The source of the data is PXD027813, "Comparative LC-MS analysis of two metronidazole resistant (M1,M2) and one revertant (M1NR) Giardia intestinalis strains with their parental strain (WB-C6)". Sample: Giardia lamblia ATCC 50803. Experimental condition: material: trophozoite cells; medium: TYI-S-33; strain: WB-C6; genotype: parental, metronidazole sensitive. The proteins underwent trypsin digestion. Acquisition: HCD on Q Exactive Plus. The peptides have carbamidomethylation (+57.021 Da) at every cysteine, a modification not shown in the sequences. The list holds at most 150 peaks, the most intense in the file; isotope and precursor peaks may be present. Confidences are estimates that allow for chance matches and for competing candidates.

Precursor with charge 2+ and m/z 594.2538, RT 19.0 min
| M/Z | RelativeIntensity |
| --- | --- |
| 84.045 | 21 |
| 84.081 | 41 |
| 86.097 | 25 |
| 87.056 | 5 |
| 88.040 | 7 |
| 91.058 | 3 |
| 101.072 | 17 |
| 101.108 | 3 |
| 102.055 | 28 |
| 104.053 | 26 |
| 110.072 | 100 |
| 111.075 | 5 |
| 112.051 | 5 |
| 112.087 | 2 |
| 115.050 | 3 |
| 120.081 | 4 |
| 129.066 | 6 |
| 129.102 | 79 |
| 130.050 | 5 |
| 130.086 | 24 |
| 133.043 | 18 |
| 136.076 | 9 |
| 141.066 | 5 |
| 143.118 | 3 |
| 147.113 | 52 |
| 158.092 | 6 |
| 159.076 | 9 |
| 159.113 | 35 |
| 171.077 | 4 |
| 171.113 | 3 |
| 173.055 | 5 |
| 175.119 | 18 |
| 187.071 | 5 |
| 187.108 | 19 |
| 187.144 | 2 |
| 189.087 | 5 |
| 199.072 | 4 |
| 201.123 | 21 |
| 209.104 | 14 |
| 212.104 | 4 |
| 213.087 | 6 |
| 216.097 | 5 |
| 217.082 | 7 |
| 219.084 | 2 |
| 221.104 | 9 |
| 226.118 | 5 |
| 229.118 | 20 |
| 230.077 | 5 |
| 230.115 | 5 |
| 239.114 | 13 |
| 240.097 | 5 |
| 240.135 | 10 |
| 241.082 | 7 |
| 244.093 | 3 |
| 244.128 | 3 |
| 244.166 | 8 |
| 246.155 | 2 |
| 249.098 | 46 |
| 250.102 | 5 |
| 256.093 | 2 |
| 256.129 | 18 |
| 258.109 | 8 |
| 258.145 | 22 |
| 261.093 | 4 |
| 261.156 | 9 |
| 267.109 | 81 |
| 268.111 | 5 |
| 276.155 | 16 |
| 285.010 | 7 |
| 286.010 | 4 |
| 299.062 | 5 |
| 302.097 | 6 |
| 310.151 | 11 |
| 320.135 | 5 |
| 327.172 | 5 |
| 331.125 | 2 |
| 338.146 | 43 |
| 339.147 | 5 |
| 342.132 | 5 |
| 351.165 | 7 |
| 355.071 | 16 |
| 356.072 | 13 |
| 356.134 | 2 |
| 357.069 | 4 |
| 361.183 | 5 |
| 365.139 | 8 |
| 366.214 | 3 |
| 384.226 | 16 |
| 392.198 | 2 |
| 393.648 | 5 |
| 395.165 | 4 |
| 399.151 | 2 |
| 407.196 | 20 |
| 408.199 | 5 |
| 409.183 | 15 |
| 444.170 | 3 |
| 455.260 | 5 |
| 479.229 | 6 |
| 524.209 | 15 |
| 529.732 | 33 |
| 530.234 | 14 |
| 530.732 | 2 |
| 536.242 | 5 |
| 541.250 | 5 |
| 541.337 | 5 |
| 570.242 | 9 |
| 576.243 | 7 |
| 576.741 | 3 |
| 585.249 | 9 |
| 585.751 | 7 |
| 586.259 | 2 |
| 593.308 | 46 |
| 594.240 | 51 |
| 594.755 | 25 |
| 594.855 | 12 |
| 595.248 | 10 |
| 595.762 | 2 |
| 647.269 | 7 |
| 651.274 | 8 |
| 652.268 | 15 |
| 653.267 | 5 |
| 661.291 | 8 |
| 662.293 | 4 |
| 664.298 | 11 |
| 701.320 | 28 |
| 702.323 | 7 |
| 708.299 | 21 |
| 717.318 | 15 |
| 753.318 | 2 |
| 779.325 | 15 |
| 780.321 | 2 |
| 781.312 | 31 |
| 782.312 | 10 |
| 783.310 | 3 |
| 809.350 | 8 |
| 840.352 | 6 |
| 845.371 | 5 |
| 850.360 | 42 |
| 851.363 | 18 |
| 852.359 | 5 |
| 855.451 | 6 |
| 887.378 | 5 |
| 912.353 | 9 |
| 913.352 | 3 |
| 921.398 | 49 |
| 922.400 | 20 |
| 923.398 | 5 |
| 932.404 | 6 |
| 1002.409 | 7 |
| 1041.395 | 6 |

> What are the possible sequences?
[+42.0106]-SHAADQEMEK
Probability: 99%

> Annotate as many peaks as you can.
- 84.045: E-H2O immonium
- 84.081: K-NH3 immonium
- 88.040: D immonium
- 101.072: Q immonium
- 101.108: K immonium
- 102.055: a1
- 104.053: M immonium
- 110.072: H immonium
- 111.075: H immonium M+1
- 129.102: y1-H2O
- 130.050: b1
- 130.086: y1-NH3
- 147.113: y1
- 159.076: int. AD-CO
- 187.071: int. AD
- 209.104: int. HA
- 216.097: int. DQ-CO
- 230.115: int. QE-CO
- 239.114: a2
- 240.097: int. QE-H2O
- 244.093: int. DQ
- 249.098: b2-H2O
- 250.102: b2-H2O M+1
- 258.109: int. QE
- 258.145: y2-H2O
- 267.109: b2
- 268.111: b2 M+1
- 276.155: y2
- 310.151: a3
- 320.135: b3-H2O
- 338.146: b3
- 339.147: b3 M+1
- 395.165: int. HAAD
- 407.196: y3
- 408.199: y3 M+1
- 409.183: b4
- 444.170: int. ADQE
- 524.209: b5
- 529.732: y9(2+)
- 530.234: y9(2+) M+1
- 530.732: y9(2+) M+2
- 536.242: y4
- 585.249: precursor-H2O(2+)
- 585.751: precursor-H2O(2+) M+1
- 647.269: y5-NH3
- 652.268: b6
- 653.267: b6 M+1
- 664.298: y5
- 753.318: a7
- 779.325: y6
- 781.312: b7
- 782.312: b7 M+1
- 783.310: b7 M+2
- 850.360: y7
- 851.363: y7 M+1
- 852.359: y7 M+2
- 912.353: b8
- 913.352: b8 M+1
- 921.398: y8
- 922.400: y8 M+1
- 923.398: y8 M+2
- 1041.395: b9